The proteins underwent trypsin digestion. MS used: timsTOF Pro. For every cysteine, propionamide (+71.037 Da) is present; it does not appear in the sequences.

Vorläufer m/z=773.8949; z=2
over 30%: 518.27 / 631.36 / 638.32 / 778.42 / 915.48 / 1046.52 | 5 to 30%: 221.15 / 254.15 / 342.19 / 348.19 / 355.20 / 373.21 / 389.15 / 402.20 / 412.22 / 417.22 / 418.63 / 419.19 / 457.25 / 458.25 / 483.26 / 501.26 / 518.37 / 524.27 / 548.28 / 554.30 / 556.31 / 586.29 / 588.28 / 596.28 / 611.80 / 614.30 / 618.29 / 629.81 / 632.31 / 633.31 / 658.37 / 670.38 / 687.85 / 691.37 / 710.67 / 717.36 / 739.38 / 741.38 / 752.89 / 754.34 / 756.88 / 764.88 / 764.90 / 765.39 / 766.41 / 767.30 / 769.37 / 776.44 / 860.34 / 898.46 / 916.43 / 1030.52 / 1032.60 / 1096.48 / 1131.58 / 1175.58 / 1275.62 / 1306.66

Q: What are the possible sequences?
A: ATVTQMHFLTGQGR, probability 99%

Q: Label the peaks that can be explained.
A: y8+ 915.48 | y7+ 778.42 | y6+ 631.36 | y11++ 638.32 | y9+ 1046.52 | y5+ 518.27 | p-NH3++ 765.39 | b7+ 769.37 | y12++ 687.85 | b8+ 916.43 | y4+ 417.22 | y11+ 1275.62 | b4+ 373.21 | y8++ 458.25 | p-H2O++ 764.88 | a7+ 741.38 | y8-NH3+ 898.46 | b5+ 501.26 | b3-H2O+ 254.15 | y11-NH3++ 629.81 | b6+ 632.31 | b4-H2O+ 355.20 | y3-H2O+ 342.19 | b5-H2O+ 483.26 | b6-H2O+ 614.30

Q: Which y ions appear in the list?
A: y4, y5, y6, y7, y8, y9, y11 and y12.